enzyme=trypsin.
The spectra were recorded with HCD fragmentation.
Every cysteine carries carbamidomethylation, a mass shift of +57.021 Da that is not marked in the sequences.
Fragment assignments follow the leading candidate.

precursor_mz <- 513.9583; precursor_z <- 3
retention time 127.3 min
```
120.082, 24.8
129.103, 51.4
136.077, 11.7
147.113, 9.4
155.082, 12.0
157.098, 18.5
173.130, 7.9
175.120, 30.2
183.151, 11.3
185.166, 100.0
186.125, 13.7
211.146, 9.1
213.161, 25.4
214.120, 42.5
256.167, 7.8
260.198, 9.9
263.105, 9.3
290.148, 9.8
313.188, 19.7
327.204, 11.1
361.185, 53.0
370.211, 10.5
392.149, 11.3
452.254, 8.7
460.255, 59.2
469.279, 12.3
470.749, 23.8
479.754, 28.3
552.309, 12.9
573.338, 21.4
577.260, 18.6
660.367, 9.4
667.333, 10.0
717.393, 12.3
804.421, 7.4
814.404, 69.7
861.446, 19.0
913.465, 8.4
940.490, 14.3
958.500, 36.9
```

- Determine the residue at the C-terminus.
  R = arginine.

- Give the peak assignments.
  129.103 a2, 155.082 PG internal, 157.098 b2, 175.120 y1, 183.151 LP-CO internal, 185.166 VL-CO internal, 186.125 VN-CO internal, 211.146 LP internal, 213.161 VL internal, 214.120 VN internal, 256.167 b3, 313.188 VVN internal, 327.204 NVL internal, 361.185 y3, 370.211 b4, 452.254 b5-NH3, 460.255 y4, 469.279 b5, 470.749 y10-H2O++, 479.754 y10++, 573.338 y5, 660.367 y6, 717.393 y7, 804.421 y8, 861.446 y9, 940.490 y10-H2O, 958.500 y10

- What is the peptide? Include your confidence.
  GVVNVLPGSGSLVGQ[Deamidated]R (99%)

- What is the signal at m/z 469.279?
  The peak at m/z 469.279 belongs to b5, i.e. the first 5 residues (GVVNV), charge 1+.

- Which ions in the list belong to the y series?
  y1, y3, y4, y5, y6, y7, y8, y9 and y10.

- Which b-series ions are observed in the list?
  b2, b3, b4 and b5.

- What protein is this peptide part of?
  Cytosolic 10-formyltetrahydrofolate dehydrogenase (ALDH1L1, O75891), residues 621 to 636.